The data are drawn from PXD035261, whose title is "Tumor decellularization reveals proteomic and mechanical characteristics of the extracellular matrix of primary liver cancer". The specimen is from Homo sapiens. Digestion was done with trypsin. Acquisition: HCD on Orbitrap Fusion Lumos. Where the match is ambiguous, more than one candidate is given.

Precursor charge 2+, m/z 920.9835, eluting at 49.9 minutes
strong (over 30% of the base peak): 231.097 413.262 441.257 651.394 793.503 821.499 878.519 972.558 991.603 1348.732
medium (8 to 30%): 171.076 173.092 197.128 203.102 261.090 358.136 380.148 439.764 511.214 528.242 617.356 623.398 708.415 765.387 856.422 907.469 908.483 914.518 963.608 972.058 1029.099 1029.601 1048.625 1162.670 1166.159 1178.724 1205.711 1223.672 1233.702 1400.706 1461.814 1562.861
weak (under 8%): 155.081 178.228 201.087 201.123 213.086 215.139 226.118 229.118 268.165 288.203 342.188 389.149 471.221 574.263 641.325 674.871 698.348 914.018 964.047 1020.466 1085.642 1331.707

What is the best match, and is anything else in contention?
RGGAVPIGIGIGNADITEM
ID confidence: firm, 99%

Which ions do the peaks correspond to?
441.257 b(5), 1348.732 b(15), 821.499 b(9), 413.262 a(5), 991.603 b(11), 793.503 a(9), 651.394 b(7), 878.519 b(10), 231.097 int TE, 963.608 a(11), 1461.814 b(16), 708.415 b(8), 261.090 y(2)-H2O, 623.398 a(7), 203.102 int TE-CO, 1233.702 b(14), 1162.670 b(13), 358.136 int GNAD, 197.128 int VP, 1400.706 y(14), 617.356 b(14)^2, 1205.711 a(14), 380.148 y(3), 1048.625 b(12), 439.764 b(10)^2, 1562.861 b(17), 342.188 b(4), 213.086 int TE-H2O, 201.123 int DI-CO, 674.871 b(15)^2, 268.165 int AVP, 215.139 int IT, 229.118 int DI, 1331.707 b(15)-NH3, 1020.466 y(10)

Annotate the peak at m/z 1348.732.
What appears at m/z 1348.732 is b(15), namely the first 15 residues (RGGAVPIGIGIGNAD), charge 1+.

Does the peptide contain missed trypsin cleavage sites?
1, located after R1.